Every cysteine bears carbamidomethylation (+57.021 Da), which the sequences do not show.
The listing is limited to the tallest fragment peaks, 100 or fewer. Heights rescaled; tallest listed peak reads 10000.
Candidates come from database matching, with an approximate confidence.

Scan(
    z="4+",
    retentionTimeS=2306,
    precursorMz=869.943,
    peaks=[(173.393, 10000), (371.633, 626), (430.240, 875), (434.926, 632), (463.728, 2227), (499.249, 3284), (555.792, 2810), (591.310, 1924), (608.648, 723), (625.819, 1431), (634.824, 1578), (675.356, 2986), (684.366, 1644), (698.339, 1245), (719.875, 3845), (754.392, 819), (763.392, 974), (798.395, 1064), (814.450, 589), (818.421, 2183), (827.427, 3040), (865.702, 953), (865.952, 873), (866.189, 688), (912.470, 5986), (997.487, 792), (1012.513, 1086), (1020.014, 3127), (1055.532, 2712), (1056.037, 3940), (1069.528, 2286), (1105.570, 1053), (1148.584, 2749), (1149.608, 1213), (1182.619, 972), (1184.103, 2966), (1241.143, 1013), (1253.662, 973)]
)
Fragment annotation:
m/z 430.24: y4
m/z 463.73: b7^2+
m/z 499.25: b8^2+
m/z 555.79: b9^2+
m/z 591.31: b10^2+
m/z 608.65: y18^3+
m/z 625.82: b11-H2O^2+
m/z 634.82: b11^2+
m/z 675.36: b12-H2O^2+
m/z 684.37: b12^2+
m/z 698.34: y6
m/z 719.88: b13^2+
m/z 754.39: b14-H2O^2+
m/z 763.39: b14^2+
m/z 798.40: b6
m/z 818.42: b15-H2O^2+
m/z 827.43: b15^2+
m/z 865.70: prec-NH3^4+
m/z 865.95: prec-NH3^4+ isotope
m/z 912.47: y18^2+
m/z 997.49: b8
m/z 1012.51: y10
m/z 1020.01: y20^2+
m/z 1055.53: y21^2+
m/z 1056.04: b19^2+
m/z 1069.53: y11
m/z 1148.58: y23^2+
m/z 1182.62: y12
m/z 1184.10: y24^2+
m/z 1253.66: y13
Leading candidate: FRDLEHQAIASVASQPCTVLALGGGSLMHPGTR (prob. 0.99)
Modified residues: only the fixed ones
Chemical formula: C149H242N46O46S2
Monoisotopic mass: 3475.7453 Da
Explained intensity: 80%
Backbone bonds with an ion: 17 of 32
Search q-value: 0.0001
Species: Ferrimicrobium acidiphilum

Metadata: Sample origin: Ferrimicrobium acidiphilum DSM 19497. Conditions of this sample: run type: fraction series; strain: DSM 19497; material: cells; fraction: basic reverse phase fraction 04. Enzyme used for proteolysis: trypsin. The measurements used Orbitrap Fusion as the mass spectrometer and HCD for fragmentation.